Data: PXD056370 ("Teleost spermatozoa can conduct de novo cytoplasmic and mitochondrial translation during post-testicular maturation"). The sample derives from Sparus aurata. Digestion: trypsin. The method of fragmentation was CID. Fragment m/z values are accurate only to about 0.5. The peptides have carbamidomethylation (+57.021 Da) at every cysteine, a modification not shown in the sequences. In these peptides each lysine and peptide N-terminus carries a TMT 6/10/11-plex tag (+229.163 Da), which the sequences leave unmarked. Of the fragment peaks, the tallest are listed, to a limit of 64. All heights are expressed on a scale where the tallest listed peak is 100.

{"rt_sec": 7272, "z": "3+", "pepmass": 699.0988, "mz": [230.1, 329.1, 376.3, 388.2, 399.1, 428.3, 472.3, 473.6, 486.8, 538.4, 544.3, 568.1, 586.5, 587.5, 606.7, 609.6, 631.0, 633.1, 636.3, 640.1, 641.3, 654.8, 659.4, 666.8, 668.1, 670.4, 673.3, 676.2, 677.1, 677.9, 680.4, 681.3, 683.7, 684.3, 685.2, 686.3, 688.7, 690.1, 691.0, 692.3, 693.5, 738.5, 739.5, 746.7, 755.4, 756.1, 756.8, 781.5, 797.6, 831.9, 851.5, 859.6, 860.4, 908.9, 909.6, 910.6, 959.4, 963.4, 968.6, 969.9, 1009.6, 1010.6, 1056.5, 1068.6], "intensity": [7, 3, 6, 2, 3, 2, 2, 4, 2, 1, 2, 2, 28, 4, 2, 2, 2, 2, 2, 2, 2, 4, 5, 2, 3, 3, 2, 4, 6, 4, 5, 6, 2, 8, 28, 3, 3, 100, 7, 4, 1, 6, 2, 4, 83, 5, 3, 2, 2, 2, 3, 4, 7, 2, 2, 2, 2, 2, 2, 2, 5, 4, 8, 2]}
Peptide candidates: {"GVQGIIIVNSEGIPIK": 0.90}
Modifications: only the fixed ones; Monoisotopic mass: 2094.2818 Da; Share of listed intensity explained: 61%; Measured neutral mass: 2094.275 Da
Interpreted peaks:
- 376.3: y1
- 586.5: y3
- 684.3: b5
- 1009.6: b8
- 670.4: b11++
- 755.4: b13++
- 860.4: b15++
- 681.3: y4-H2O
- 738.5: y5-H2O
- 1068.6: y8-H2O
- 690.1: b12-H2O++
- 851.5: b15-H2O++
- 587.5: y3 13C
- 739.5: y5-H2O 13C